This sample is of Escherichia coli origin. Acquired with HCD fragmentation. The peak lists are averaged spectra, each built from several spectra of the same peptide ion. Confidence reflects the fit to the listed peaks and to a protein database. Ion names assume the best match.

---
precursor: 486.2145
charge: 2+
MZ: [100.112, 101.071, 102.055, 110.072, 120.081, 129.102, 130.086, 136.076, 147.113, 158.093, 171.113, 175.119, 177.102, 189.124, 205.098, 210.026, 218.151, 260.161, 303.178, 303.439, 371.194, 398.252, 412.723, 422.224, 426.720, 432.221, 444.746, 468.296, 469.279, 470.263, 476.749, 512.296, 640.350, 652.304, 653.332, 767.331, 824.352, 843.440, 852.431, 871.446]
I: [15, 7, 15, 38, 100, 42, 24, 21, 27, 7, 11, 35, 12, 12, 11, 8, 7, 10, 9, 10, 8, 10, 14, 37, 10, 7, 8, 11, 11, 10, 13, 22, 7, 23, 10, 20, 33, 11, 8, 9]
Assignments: y1 at 175.119, y2 at 303.178, y3 at 432.221, y5 at 652.304, y6 at 767.331, y7 at 824.352, b2 at 205.098, y1-NH3 at 158.093, a2 at 177.102, imm. Q at 101.071, imm. E at 102.055, imm. F at 120.081, imm. Y at 136.076
Possible peptides:
  FGDGYEQR (99%)
Theoretical neutral mass: 970.4145 Da
Intensity explained: 43%
Backbone bonds with an ion: 6 of 7
Order not shown by the fragments: G4-Y5